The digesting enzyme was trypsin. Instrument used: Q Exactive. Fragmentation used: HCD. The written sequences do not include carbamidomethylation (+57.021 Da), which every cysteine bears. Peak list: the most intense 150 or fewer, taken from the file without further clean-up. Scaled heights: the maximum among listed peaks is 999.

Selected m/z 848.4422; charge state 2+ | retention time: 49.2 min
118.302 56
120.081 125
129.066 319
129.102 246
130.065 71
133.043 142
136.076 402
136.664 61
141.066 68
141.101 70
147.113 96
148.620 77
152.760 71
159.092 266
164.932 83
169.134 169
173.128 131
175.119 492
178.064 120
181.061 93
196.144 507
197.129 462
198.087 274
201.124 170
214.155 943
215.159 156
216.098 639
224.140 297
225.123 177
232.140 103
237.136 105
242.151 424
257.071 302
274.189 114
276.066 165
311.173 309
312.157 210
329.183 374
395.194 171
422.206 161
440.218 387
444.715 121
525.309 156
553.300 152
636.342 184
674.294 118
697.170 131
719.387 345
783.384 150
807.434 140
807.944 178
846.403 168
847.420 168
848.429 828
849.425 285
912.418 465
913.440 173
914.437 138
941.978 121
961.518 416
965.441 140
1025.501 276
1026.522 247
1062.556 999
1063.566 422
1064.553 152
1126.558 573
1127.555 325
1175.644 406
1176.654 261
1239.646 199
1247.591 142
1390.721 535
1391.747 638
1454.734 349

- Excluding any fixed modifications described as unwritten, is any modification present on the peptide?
  Yes, the peptide has oxidation on M11.

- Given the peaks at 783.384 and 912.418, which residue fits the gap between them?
  Difference 129.034, in line with glutamate (E) (residue mass 129.043).

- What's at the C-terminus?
  Arginine, symbol R.

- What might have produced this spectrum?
  QISQLTIEQSM[+15.9949]FVR
Confidence in the match: 0.99
Lower-ranked matches: none close

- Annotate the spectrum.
  y9-CH4SO (1062.556) | a2 (214.155) | y7-CH4SO (848.429) | y9 (1126.558) | y1 (175.119) | y7 (912.418) | b2 (242.151) | y9-CH4SO isotope (1063.566) | y8-CH4SO (961.518) | y10-CH4SO (1175.644) | b4-NH3 (440.218) | b3 (329.183) | y12 (1454.734) | y6-CH4SO (719.387) | y9 isotope (1127.555) | b3-H2O (311.173) | b2-H2O (224.140) | y7-CH4SO isotope (849.425) | y8 (1025.501) | y10-CH4SO isotope (1176.654) | b3-NH3 (312.157) | y10 (1239.646) | b2-NH3 (225.123) | a2 isotope (215.159) | b5-NH3 (553.300) | y6 (783.384) | immonium F (120.081) | y2 (274.189)

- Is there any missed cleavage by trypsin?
  Zero.

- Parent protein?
  VWFD domain-containing protein (RRG08_056551, A0AAE1CXK0), residues 352 to 365.

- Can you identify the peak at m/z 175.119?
  The ion y1 accounts for m/z 175.119: the last residue (R), charge 1+.

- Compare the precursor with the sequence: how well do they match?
  The calculated m/z is 848.4404, so the error is +2.2 ppm.